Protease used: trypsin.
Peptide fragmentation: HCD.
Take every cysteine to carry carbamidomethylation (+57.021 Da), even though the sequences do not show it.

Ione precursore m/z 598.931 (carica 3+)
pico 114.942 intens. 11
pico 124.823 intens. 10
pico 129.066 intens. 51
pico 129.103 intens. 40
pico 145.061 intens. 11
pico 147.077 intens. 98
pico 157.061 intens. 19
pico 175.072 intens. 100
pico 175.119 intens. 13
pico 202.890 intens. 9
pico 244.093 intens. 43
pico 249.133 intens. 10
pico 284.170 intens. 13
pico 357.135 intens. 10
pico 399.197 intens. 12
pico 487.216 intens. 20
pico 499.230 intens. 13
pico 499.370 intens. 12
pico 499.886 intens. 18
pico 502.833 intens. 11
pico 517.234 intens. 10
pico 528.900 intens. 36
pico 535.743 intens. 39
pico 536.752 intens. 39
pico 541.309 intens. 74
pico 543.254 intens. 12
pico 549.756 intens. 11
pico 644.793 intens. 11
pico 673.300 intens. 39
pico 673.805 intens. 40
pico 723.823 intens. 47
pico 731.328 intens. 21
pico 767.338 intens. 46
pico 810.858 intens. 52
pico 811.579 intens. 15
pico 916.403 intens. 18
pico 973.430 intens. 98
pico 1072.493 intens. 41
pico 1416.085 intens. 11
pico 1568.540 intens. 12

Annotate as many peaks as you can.
y1-H2O 129.103, GS internal 145.061, a2 147.077, b2-H2O 157.061, b2 175.072, b3-H2O 244.093, y2 284.170, y3 399.197, y10++ 487.216, y11++ 536.752, y5 543.254, y13++ 644.793, y14++ 673.300, y14++ 13C 673.805, y15++ 723.823, y7 731.328, y16++ 767.338, y17++ 810.858, y9 916.403, y10 973.430, y11 1072.493

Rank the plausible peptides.
SSSSTGSEVGGQSTGSN(deam)HK (99%)

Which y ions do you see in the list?
y2, y3, y5, y7, y9, y10, y11, y13, y14, y15, y16 and y17.

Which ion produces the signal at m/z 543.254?
Identity of m/z 543.254: y5 - the last 5 residues (GSNHK), charge 1+.

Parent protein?
Trinucleotide repeat-containing gene 6B protein (TNRC6B, Q9UPQ9), residues 561 to 579.